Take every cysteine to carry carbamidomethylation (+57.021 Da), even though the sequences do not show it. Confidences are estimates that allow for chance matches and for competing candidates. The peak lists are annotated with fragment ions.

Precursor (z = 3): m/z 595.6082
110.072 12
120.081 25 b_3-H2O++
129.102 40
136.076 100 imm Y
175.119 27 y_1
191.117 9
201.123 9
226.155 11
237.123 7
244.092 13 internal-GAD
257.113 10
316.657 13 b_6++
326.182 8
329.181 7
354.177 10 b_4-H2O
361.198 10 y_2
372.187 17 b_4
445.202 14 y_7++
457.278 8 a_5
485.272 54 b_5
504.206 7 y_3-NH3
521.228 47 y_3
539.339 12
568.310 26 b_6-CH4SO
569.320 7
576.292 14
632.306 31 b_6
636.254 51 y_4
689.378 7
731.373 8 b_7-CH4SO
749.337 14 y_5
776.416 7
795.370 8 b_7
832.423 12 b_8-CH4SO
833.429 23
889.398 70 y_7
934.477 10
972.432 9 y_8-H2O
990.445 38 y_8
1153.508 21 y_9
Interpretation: KGADIM(ox)YTGT(-h2o)LDCWR
Reliability: 85%
Not ruled out: none of these, 15%
PTMs: oxidation on M6 and dehydration on T10
Error: +0.3 ppm
Share of listed intensity explained: 77%
Bond coverage: 10 of 14
Protein match: ADP/ATP translocase 1 (Slc25a4, P48962)
Position in protein: 245-259
Species: Mus musculus
Measured neutral mass: 1783.803 Da
Residues the ladder does not order: K1-D4, G9-T10

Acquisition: The sample was taken from Mus musculus. Conditions of this sample: genotype: wild type; material: skeletal muscle; extract: integral membrane fraction (carbonate-extracted); time: adult. The digest was prepared with trypsin.